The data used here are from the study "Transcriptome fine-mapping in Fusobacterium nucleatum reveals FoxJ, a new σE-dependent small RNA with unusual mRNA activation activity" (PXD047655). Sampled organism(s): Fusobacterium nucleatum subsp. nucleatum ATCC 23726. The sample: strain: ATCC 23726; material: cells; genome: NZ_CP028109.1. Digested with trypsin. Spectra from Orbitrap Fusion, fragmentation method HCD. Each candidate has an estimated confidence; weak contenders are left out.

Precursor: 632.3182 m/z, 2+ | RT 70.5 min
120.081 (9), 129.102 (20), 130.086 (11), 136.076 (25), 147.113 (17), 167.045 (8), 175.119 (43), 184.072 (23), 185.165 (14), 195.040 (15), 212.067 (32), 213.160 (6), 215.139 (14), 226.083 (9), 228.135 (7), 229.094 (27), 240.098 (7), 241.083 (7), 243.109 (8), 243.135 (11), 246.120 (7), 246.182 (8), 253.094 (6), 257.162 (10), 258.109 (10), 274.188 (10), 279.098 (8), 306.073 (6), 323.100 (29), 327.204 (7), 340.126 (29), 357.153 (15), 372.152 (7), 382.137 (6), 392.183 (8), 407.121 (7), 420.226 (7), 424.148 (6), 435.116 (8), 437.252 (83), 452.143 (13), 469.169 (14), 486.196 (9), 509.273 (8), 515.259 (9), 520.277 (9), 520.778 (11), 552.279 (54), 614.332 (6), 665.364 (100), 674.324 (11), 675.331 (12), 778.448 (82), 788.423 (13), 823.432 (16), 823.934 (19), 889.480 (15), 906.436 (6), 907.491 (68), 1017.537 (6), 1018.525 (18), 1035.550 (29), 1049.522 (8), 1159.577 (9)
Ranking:
- NNQEIIDYVR	secure
Mods: none
Calculated mass: 1262.6255 Da
Precursor error: -2.9 ppm
From protein: 1-phosphofructokinase (pfkB, D5RB97)
Residues: 200-209
Taxon: Fusobacterium nucleatum
Peak labels:
mz,ion
665.364,y5
437.252,y3
778.448,y6
907.491,y7
552.279,y4
175.119,y1
212.067,b2-NH3
1035.550,y8
340.126,b3-NH3
229.094,b2
136.076,immonium Y
1018.525,y8-NH3
889.480,y7-H2O
357.153,b3
215.139,int(EI-CO)
469.169,b4-NH3
243.135,int(EI)
257.162,y2-NH3
258.109,int(QE)
274.188,y2
486.196,b4
509.273,y8-H2O++
243.109,int(NQ)
392.183,int(IDY)
279.098,int(DY)
372.152,int(NQE)
240.098,int(QE-H2O)
420.226,y3-NH3
1017.537,y8-H2O